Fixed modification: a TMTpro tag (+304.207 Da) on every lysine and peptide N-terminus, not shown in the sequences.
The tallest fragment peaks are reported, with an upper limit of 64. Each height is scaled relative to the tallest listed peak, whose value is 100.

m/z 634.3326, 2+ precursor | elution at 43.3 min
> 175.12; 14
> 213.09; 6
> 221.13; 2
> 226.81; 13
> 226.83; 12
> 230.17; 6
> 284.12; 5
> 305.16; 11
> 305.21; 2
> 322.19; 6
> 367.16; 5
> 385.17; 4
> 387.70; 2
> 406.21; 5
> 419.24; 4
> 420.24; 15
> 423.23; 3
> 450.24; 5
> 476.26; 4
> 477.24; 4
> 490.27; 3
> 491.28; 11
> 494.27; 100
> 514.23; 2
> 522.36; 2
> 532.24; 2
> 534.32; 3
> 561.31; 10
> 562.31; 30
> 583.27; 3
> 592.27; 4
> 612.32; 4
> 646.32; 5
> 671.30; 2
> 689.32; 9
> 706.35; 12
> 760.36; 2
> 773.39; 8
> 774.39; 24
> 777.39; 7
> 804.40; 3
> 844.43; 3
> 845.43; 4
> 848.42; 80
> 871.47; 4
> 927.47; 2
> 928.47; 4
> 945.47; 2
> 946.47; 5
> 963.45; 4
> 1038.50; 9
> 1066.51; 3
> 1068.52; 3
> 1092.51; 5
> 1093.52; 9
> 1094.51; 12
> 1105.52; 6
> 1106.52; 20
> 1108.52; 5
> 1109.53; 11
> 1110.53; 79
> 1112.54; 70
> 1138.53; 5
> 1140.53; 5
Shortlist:
  DAAPDATFR	99%
Precursor mass error: -1.8 ppm | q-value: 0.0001 | Neutral mass: 1266.651 Da | Residues the ladder does not order: P4-D5
Assigned peaks:
  175.12 y1 +R
  322.19 y2 +F
  423.23 y3 +T
  494.27 y4 +A
  706.35 y6 +PD
  777.39 y7 +A
  848.42 y8 +A
  420.24 b1 +D
  491.28 b2 +A
  562.31 b3 +A
  774.39 b5 +PD
  845.43 b6 +A
  305.16 y2-NH3
  406.21 y3-NH3
  476.26 y4-H2O
  477.24 y4-NH3
  592.27 y5-NH3
  689.32 y6-NH3
  760.36 y7-NH3
  928.47 b7-H2O
  534.32 a3
  213.09 int(PD)
  284.12 int(APD)
  385.17 int(PDAT)
  532.24 int(PDATF)
  305.21 tag ion

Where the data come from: Proteolytic enzyme: trypsin. The instrument was Orbitrap Fusion Lumos.